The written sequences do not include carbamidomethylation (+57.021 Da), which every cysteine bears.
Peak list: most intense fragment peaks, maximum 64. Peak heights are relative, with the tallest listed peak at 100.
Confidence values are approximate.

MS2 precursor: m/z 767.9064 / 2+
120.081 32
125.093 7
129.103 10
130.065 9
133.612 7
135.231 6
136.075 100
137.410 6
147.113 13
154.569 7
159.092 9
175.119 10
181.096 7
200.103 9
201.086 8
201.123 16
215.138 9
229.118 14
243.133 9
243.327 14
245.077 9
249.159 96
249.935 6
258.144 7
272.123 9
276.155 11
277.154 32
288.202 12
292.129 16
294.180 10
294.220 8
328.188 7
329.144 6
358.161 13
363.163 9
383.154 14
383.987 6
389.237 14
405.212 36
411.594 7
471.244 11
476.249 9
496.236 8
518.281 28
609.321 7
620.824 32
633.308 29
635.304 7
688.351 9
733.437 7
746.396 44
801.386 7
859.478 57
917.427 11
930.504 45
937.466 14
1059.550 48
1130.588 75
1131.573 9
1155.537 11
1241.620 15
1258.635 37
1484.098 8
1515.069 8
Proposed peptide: LYQAEALLDEIEK (99%)
Modifications: none | Theoretical neutral mass: 1533.7926 Da | Mass error: +3.7 ppm | Intensity explained: 75% | Species: Homo sapiens | Measured neutral mass: 1533.798 Da | Residues whose order the peaks leave open: L1-Y2
Identified fragments: y1-18 (129.10), immonium Y (136.08), y1 (147.11), internal QA (200.10), internal AE (201.09), internal LD-28 (201.12), internal EI-28 (215.14), internal LD (229.12), internal EI (243.13), internal DE (245.08), a2 (249.16), y2-18 (258.14), internal AEA (272.12), y2 (276.16), b2 (277.15), internal YQ (292.13), internal QAE (329.14), internal LDE (358.16), internal YQA (363.16), y3 (389.24), b3 (405.21), internal LLDE (471.24), b4 (476.25), y4 (518.28), y11-18^2+ (620.82), y5 (633.31), y6 (746.40), y7 (859.48), y8 (930.50), y9 (1059.55), y10 (1130.59), b11-18 (1241.62), y11 (1258.64)

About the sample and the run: Species of origin: Homo sapiens. Sample details: strain: HCA2-hTert; material: primary fibroblasts; genotype: ATG7 knockout; treatment: heavy SILAC labeling (13C6 Arg, 13C6 Lys); time: 2 days of labeling; medium: SILAC MEM with 15% dialyzed FBS; setting: confluent quiescent culture. Fragmentation mode: HCD.